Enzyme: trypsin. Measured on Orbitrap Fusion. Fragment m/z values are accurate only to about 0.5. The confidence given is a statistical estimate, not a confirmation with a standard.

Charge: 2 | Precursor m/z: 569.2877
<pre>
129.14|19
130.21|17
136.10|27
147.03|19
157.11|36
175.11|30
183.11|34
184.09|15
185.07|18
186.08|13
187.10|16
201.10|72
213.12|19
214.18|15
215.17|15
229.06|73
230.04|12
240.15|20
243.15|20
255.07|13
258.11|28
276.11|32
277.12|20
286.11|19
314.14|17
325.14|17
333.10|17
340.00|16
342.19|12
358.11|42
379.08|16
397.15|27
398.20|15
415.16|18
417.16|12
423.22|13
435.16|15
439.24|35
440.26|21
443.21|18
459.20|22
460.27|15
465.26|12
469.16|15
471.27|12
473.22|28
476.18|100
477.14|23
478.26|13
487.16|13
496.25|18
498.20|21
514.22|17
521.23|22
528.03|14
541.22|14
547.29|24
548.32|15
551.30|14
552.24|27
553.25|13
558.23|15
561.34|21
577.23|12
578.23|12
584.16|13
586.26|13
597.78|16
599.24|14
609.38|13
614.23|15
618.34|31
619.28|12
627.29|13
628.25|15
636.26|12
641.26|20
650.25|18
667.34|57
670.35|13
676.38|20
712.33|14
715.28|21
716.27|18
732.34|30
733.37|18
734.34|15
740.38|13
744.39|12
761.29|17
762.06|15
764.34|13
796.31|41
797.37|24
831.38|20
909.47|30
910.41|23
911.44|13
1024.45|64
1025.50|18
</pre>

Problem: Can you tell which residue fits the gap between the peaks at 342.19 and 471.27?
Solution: The gap is 129.08, which matches glutamate (E), residue mass 129.04.

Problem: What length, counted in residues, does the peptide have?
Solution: A total of 9 residues.

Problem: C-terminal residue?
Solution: Lysine, K.

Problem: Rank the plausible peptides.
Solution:
1. LDLEDLYEK	almost certain

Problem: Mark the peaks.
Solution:
| m/z | ion |
|---|---|
| 147.03 | y1 |
| 276.11 | y2 |
| 439.24 | y3 |
| 552.24 | y4 |
| 667.34 | y5 |
| 796.31 | y6 |
| 909.47 | y7 |
| 1024.45 | y8 |
| 229.06 | b2 |
| 342.19 | b3 |
| 471.27 | b4 |
| 586.26 | b5 |
| 258.11 | y2-H2O |
| 650.25 | y5-NH3 |
| 201.10 | a2 |
| 314.14 | a3 |
| 136.10 | imm Y |
| 553.25 | y4 isotope |
| 797.37 | y6 isotope |
| 1025.50 | y8 isotope |

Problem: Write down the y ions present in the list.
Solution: y1, y2, y3, y4, y5, y6, y7 and y8.

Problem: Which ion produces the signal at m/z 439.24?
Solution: Peak at m/z 439.24, assigned y3: the last 3 residues (YEK), charge 1+.